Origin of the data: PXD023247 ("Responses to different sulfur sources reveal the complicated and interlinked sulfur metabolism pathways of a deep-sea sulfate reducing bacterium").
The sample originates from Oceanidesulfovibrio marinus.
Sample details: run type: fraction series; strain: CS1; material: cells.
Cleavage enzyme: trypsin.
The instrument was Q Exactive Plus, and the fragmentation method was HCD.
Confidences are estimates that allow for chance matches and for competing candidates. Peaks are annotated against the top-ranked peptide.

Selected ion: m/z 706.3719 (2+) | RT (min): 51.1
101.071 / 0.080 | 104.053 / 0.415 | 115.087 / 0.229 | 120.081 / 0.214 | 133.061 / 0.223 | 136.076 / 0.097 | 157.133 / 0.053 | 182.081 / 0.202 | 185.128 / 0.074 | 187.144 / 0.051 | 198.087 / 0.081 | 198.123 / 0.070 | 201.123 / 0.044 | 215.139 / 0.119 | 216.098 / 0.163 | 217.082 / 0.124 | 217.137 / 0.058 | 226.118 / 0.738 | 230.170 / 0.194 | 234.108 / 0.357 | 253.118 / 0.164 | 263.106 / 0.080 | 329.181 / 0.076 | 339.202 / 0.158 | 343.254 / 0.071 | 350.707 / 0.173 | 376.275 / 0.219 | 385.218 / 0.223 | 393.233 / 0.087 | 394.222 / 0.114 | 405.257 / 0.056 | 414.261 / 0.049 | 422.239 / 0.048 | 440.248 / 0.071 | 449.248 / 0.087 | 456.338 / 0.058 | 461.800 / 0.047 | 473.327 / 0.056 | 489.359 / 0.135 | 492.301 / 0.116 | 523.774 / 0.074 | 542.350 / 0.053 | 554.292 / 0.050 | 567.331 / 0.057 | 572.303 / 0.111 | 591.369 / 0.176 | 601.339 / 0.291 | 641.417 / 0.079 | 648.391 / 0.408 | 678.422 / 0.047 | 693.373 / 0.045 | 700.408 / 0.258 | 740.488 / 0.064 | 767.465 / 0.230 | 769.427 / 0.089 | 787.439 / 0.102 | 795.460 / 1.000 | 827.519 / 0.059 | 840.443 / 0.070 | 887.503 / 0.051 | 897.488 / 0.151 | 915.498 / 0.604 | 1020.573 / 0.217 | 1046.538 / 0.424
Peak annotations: 182.081 (y(1)), 253.118 (y(2)), 343.254 (b(1)), 601.339 (b(3)), 700.408 (b(4)), 787.439 (b(5)), 915.498 (b(6)), 1046.538 (b(7)), 769.427 (b(5)-H2O), 897.488 (b(6)-H2O), 887.503 (a(6)), 101.071 (Imm-Q), 104.053 (Imm-M), 136.076 (Imm-Y), 230.170 (cleaved tag)
Sequences that fit:
  [TMT6plex]-LEEVSQMIAY - high, 99%
Chemical formula: C60[13C]4H103N12[15N]O20S
Backbone bonds with an ion: 8 of 9
Observed mass: 1410.729 Da
Peptide ends: one end was not made by the enzyme
Residues the ladder does not order: none